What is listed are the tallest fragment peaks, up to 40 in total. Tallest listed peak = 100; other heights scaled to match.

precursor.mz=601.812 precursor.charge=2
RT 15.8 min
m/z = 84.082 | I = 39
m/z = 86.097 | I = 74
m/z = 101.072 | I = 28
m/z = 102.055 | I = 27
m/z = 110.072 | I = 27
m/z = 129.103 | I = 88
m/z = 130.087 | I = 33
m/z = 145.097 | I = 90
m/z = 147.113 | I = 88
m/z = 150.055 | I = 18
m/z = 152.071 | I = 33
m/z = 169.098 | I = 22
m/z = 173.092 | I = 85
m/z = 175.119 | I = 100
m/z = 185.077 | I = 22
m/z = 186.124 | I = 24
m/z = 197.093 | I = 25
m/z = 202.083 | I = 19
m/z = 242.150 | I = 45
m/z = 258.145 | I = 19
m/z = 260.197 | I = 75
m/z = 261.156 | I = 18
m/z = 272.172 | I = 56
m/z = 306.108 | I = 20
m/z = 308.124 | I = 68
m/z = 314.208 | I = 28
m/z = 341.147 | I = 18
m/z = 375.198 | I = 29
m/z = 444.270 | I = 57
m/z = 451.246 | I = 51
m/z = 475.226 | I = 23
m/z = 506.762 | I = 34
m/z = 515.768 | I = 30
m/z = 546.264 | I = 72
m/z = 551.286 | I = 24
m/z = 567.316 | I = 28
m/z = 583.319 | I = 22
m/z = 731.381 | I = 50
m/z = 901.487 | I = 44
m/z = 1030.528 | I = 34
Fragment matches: y1+ 175.12, y4+ 475.23, y5+ 546.26, y6+ 731.38, y8+ 901.49, y8++ 451.25, y9+ 1030.53, y9++ 515.77, y10++ 551.29, b2+ 173.09, y9-H2O++ 506.76, b4-H2O+ 341.15, a2+ 145.10, imm. L/I 86.10, imm. E 102.06
Best match: TAEGLK(cam)ANADR [90%]
PTMs: carbamidomethylation on K6; Elemental formula: C48H83N17O19; Matched intensity: 45%; From protein: Large ribosomal subunit protein eL13 (rpl-13, P91128); Position in protein: 106-116; Taxon: Caenorhabditis elegans

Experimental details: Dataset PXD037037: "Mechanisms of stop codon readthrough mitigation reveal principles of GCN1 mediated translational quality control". Species listed for the study: Caenorhabditis elegans and Homo sapiens. enzyme=trypsin. Spectra from Q Exactive HF, fragmentation method HCD.